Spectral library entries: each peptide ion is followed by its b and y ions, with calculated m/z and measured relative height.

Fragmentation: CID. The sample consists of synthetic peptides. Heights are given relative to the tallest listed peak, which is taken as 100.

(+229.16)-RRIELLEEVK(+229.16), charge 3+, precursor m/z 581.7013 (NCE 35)
	271.690 = 7 b2 2+
	328.232 = 6 b3 2+
	367.218 = 1 y4 2+
	376.276 = 38 y1
	386.271 = 6 b1
	392.753 = 51 b4 2+
	449.295 = 12 b5 2+
	475.344 = 43 y2
	480.302 = 3 y6 2+
	505.837 = 17 b6 2+
	542.372 = 5 b2
	544.824 = 4 y7 2+
	570.359 = 100 b7 2+
	601.366 = 1 y8 2+
	604.387 = 40 y3
	634.880 = 55 b8 2+
	655.456 = 2 b3
	679.416 = 14 y9 2+
	684.414 = 19 b9 2+
	733.429 = 24 y4
	784.499 = 41 b4
	846.513 = 12 y5
	959.597 = 16 y6
	1088.640 = 2 y7
	1139.710 = 2 b7
	1201.724 = 2 y8

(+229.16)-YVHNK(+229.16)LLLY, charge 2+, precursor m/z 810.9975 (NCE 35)
	393.234 = 9 b1
	492.302 = 9 b2
	550.834 = 22 b5 2+
	607.377 = 49 b6 2+
	629.361 = 6 b3
	663.919 = 100 b7 2+
	720.461 = 96 b8 2+
	743.404 = 4 b4
	878.591 = 4 y5
	992.634 = 8 y6
	1129.693 = 11 y7
	1228.761 = 6 y8

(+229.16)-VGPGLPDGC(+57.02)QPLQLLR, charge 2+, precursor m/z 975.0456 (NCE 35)
	329.239 = 8 b1
	386.260 = 8 b2
	401.287 = 2 y3
	483.313 = 2 b3
	529.346 = 2 y4
	540.334 = 14 b4
	648.840 = 6 y11 2+
	653.418 = 32 b5
	739.482 = 14 y6
	750.471 = 2 b6
	782.419 = 2 y14 2+
	810.930 = 5 y15 2+
	865.498 = 65 b7
	867.541 = 5 y7
	922.520 = 4 b8
	1027.572 = 1 y8
	1082.550 = 3 b9
	1084.593 = 100 y9
	1199.620 = 2 y10
	1210.609 = 11 b10
	1296.673 = 55 y11
	1409.757 = 3 y12
	1420.746 = 3 b12
	1466.778 = 2 y13
	1548.804 = 2 b13
	1563.831 = 10 y14
	1620.853 = 17 y15
	1661.888 = 2 b14
	1774.972 = 5 b15

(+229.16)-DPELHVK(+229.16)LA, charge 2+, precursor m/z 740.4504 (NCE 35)
	345.197 = 59 b1
	398.766 = 2 y5 2+
	411.221 = 2 b5 2+
	442.250 = 2 b2
	455.308 = 3 y6 2+
	460.756 = 2 b6 2+
	560.397 = 42 y3
	568.355 = 25 y8 2+
	571.292 = 27 b3
	639.385 = 87 b7 2+
	659.465 = 29 y4
	684.377 = 18 b4
	695.927 = 100 b8 2+
	796.524 = 27 y5
	821.435 = 28 b5
	909.608 = 25 y6
	920.504 = 20 b6
	1038.651 = 2 y7
	1135.704 = 91 y8

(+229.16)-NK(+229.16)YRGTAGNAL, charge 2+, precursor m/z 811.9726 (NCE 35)
	344.213 = 5 b1
	539.332 = 4 b5 2+
	546.288 = 1 y6
	589.856 = 10 b6 2+
	603.310 = 6 y7
	625.375 = 14 b7 2+
	640.370 = 7 y10 2+
	653.885 = 8 b8 2+
	701.471 = 15 b2
	710.907 = 100 b9 2+
	746.425 = 93 b10 2+
	759.411 = 11 y8
	864.534 = 8 b3
	922.474 = 13 y9
	1020.635 = 7 b4
	1077.657 = 1 b5
	1249.742 = 2 b7
	1279.732 = 8 y10
	1306.763 = 2 b8
	1420.806 = 2 b9

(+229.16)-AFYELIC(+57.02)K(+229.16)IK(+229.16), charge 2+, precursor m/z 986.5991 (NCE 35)
	376.276 = 5 y1
	448.276 = 3 b2
	489.360 = 3 y2
	611.339 = 3 b3
	616.912 = 2 y6 2+
	681.433 = 1 y7 2+
	740.382 = 89 b4
	742.423 = 4 b8 2+
	798.965 = 7 b9 2+
	836.499 = 3 y9 2+
	846.618 = 3 y3
	853.466 = 100 b5
	966.550 = 6 b6
	1006.648 = 9 y4
	1119.732 = 5 y5
	1126.580 = 1 b7
	1232.817 = 6 y6
	1361.859 = 4 y7
	1483.838 = 4 b8
	1524.922 = 4 y8
	1596.922 = 6 b9
	1671.991 = 4 y9

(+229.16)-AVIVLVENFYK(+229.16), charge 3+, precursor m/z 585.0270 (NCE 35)
	301.207 = 3 b1
	343.707 = 12 y3 2+
	376.276 = 76 y1
	400.276 = 7 b2
	465.250 = 7 y5 2+
	513.360 = 15 b3
	514.784 = 46 y6 2+
	539.339 = 100 y2
	571.326 = 32 y7 2+
	612.428 = 12 b4
	677.403 = 2 y9 2+
	686.407 = 17 y3
	725.512 = 27 b5
	726.937 = 12 y10 2+
	800.450 = 17 y4
	824.581 = 27 b6
	929.493 = 5 y5
	953.623 = 5 b7
	1067.666 = 2 b8

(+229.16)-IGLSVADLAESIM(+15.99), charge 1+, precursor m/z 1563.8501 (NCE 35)
	513.360 = 6 b3
	600.392 = 11 b4
	699.460 = 16 b5
	770.497 = 17 b6
	885.524 = 100 b7
	998.608 = 47 b8
	1051.498 = 2 y10
	1069.646 = 52 b9
	1198.688 = 80 b10
	1221.603 = 1 y12
	1285.720 = 46 b11
	1398.804 = 27 b12

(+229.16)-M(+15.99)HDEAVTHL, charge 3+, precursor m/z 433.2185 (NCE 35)
	257.636 = 30 b2 2+
	269.161 = 15 y2
	315.149 = 100 b3 2+
	370.208 = 25 y3
	377.206 = 10 b1
	379.671 = 55 b4 2+
	392.695 = 5 y7 2+
	415.189 = 60 b5 2+
	464.723 = 30 b6 2+
	469.277 = 30 y4
	514.265 = 30 b2
	515.247 = 35 b7 2+
	540.314 = 60 y5
	583.777 = 35 b8 2+
	669.357 = 30 y6
	784.384 = 15 y7